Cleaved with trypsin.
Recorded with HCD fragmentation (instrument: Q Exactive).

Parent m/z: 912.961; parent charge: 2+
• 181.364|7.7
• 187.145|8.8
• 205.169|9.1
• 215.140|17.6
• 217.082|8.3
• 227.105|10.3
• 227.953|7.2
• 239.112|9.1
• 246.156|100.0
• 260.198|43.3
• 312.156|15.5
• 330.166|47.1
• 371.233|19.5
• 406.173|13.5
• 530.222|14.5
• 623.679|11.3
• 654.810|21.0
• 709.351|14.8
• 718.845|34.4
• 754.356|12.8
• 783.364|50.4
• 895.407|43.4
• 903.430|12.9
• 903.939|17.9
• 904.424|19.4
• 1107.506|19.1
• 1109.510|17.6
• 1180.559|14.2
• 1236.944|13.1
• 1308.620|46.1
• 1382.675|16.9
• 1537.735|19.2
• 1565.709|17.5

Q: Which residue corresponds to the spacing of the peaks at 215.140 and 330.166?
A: The observed gap, 115.026, agrees with the residue mass of aspartate (D), 115.027.

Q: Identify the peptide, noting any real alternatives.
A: LTDLEHERDAQQELK 0.99

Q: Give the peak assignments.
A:
y2: 260.198
y11: 1382.675
b2: 215.140
b3: 330.166
b6: 709.351
b9: 1109.510
b10: 1180.559
b11: 1308.620
b11++: 654.810
b12++: 718.845
b13: 1565.709
b13++: 783.364
y3-H2O: 371.233
b3-H2O: 312.156
a2: 187.145
prec-H2O++: 903.939
int TD: 217.082

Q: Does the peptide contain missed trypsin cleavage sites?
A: 1, after R8.

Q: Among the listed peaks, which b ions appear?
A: b2, b3, b6, b9, b10, b11, b12 and b13.